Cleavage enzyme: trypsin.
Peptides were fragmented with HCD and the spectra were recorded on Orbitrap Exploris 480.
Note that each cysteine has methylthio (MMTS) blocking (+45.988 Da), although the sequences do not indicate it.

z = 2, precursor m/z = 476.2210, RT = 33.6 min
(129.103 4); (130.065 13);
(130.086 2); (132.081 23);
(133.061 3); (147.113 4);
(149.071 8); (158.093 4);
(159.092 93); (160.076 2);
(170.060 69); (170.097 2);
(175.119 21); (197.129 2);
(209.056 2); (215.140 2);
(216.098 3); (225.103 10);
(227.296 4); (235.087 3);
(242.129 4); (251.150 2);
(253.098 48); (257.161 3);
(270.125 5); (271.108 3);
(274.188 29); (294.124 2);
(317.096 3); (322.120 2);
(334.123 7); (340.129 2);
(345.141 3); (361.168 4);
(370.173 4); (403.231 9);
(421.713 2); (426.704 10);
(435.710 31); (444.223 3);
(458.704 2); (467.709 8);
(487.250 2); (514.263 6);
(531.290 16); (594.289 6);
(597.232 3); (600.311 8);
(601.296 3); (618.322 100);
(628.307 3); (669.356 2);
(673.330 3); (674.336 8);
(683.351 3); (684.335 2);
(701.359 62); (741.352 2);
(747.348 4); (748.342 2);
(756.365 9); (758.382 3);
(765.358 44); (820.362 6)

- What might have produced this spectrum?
  WM[Oxidation]SQEVR (99%)

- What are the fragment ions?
  y1-NH3 (158.093), imm(W) (159.092), y1 (175.119), int SQ (216.098), y2-NH3 (257.161), b2-CH4SO (270.125), y2 (274.188), b2 (334.123), int SQE (345.141), y3 (403.231), precursor-CH4SO++ (444.223), precursor-NH3++ (467.709), y4-NH3 (514.263), y4 (531.290), y5-H2O (600.311), y5-NH3 (601.296), y5 (618.322), y6-CH4SO (701.359), y6-H2O (747.348), y6 (765.358)

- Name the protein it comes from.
  Dynamin-2A (DRP2A, Q9SE83), residues 732 to 738 (shared; other genes: 8).

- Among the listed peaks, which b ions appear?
  b2.